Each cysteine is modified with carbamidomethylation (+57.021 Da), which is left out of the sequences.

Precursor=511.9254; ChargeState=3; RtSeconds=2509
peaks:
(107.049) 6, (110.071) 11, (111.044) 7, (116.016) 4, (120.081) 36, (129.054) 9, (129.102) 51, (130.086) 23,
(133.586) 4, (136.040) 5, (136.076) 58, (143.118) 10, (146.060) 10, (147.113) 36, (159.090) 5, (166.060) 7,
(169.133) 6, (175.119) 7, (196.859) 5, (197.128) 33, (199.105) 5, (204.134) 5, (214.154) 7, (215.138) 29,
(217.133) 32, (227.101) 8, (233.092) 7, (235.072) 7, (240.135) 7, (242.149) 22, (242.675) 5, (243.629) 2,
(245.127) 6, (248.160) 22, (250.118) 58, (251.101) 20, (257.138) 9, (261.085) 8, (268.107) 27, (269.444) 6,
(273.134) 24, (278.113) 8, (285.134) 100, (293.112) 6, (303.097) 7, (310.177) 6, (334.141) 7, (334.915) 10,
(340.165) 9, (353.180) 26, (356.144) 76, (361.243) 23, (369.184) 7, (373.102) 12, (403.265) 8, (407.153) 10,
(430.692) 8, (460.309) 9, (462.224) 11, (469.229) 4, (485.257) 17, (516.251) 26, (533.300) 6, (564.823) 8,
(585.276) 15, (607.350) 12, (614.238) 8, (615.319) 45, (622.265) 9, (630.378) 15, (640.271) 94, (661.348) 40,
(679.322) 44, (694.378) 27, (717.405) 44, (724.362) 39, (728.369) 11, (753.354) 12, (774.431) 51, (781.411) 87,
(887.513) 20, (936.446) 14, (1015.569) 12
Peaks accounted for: 110.071: H immonium; 120.081: F immonium; 129.102: y1-H2O; 130.086: y1-NH3; 147.113: y1; 248.160: y2; 257.138: a2; 285.134: b2; 334.141: SM(+15.99)V internal; 356.144: PEE internal; 361.243: y3; 460.309: y4; 469.229: PEEI internal; 607.350: y5; 622.265: b5-H2O; 630.378: y6-CH4SO; 640.271: b5; 694.378: y6; 753.354: b6; 781.411: y7
Top hit: FHPEEISSM(+15.99)VLTK
Probability correct: 99%
PTMs: oxidation on M9 | Calculated mass: 1532.7545 Da | Share of listed intensity explained: 40% | Observed mass: 1532.754 Da | Order not shown by the fragments: F1-H2, P3-E5
Likely co-fragmented peptide: NYEIQILEEQKK (3+, m/z 512.28): 278.113: b2; 403.265: y3; 407.153: b3; 661.348: y5; 774.431: y6; 887.513: y7; 1015.569: y8

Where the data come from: The specimen is from Paramecium tetraurelia. Enzymatic digestion was performed using trypsin. The measurements were made on timsTOF Pro 2.